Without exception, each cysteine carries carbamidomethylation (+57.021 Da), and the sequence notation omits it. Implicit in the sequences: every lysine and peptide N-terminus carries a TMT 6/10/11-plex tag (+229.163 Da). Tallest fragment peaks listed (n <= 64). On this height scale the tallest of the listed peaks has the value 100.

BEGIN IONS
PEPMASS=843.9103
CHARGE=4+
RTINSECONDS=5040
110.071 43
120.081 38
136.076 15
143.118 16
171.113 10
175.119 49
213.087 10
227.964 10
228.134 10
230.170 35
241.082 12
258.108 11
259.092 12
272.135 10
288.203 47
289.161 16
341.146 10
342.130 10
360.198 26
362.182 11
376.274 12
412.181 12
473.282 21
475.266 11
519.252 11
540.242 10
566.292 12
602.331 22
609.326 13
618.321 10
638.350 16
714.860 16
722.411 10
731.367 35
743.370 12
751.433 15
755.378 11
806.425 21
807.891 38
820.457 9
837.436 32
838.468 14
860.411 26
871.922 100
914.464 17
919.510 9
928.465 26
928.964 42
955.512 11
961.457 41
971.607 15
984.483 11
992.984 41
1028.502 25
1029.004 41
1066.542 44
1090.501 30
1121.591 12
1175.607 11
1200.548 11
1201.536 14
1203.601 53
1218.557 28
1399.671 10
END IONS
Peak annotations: 175.119 = y1 +R, 289.161 = y2 +N, 360.198 = y3 +A, 473.282 = y4 +L, 731.367 = y6 +EE, 860.411 = y7 +E, 961.457 = y8 +T, 1090.501 = y9 +E, 1218.557 = y10 +Q, 609.326 = b3 +TMF, 722.411 = b4 +L, 837.436 = b5 +D, 1066.542 = b7 +TQ, 1203.601 = b8 +H, 714.860 = b10^2+ +PQ, 743.370 = b11^2+ +G, 807.891 = b12^2+ +E, 871.922 = b14^2+ +AG, 928.465 = b15^2+ +L, 992.984 = b16^2+ +E, 1028.502 = b17^2+ +A, 272.135 = y2-NH3, 1200.548 = y10-H2O, 1201.536 = y10-NH3, 1175.607 = a8, 143.118 = internal GL-CO, 171.113 = internal GL, 228.134 = internal VQ, 241.082 = internal EE-H2O, 258.108 = internal QE, 259.092 = internal EE, 412.181 = internal PQGE, 540.242 = internal PQGEAG, 110.071 = immonium H, 120.081 = immonium F, 230.170 = intact tag, 928.964 = b15^2+ isotope, 1029.004 = b17^2+ isotope
Proposed sequence: TMFLDTQHPQGEAGLEAVQETEEELANR
Reliability: confident
Mods: only the fixed ones; Monoisotopic mass: 3371.6143 Da; Matched intensity: 74%; Taxon: Drosophila melanogaster; Measured neutral mass: 3371.612 Da; Stretches of unproven order: T1-F3, T6-Q7, P9-Q10, A13-G14

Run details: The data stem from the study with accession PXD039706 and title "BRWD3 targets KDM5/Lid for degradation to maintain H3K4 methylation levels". organism=Drosophila melanogaster. Recorded for this sample: material: embryos; time: 18-24 h after egg laying; extract: anti-HA immunoprecipitation; mixed conditions: BRWD3-HA IP and Oregon-R control IP, 3 replicates each. The sample was digested using trypsin. The instrument in this experiment was Orbitrap Fusion; ions were fragmented by HCD.